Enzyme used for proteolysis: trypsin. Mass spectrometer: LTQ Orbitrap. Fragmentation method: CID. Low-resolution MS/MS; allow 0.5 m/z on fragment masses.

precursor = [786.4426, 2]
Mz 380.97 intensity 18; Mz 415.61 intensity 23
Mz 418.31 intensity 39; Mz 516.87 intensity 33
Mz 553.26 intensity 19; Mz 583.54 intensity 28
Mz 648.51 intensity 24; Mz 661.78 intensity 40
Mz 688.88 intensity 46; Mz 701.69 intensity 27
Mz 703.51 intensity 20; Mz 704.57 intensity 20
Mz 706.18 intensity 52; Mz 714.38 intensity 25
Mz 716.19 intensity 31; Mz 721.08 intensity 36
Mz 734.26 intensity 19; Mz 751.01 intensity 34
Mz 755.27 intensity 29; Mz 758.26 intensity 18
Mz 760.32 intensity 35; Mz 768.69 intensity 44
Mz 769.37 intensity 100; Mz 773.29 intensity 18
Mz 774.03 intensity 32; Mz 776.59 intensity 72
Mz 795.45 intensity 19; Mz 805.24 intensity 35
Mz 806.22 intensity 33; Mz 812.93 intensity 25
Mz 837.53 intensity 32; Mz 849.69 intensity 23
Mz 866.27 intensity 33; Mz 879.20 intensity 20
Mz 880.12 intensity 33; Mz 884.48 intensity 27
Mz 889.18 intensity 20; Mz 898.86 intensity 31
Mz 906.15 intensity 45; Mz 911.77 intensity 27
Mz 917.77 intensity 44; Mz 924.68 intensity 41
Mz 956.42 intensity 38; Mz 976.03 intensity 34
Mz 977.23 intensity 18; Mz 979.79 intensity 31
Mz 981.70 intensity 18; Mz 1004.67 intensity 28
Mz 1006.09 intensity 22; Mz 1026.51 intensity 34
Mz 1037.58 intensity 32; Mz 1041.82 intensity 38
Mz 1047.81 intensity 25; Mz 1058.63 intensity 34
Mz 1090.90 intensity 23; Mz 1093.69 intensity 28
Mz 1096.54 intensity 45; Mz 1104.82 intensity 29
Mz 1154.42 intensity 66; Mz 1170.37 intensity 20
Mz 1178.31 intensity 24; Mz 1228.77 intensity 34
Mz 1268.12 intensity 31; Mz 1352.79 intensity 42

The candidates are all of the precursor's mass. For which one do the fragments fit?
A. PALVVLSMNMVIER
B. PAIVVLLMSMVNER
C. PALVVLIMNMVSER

Candidate B, PAIVVLLMSMVNER. Number of matched b and y ions: 2 for A, 10 for B and 5 for C.

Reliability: 98%
Ion assignments:
mz,ion
1154.42,b11
418.31,y3
866.27,y7
837.53,b8
380.97,b4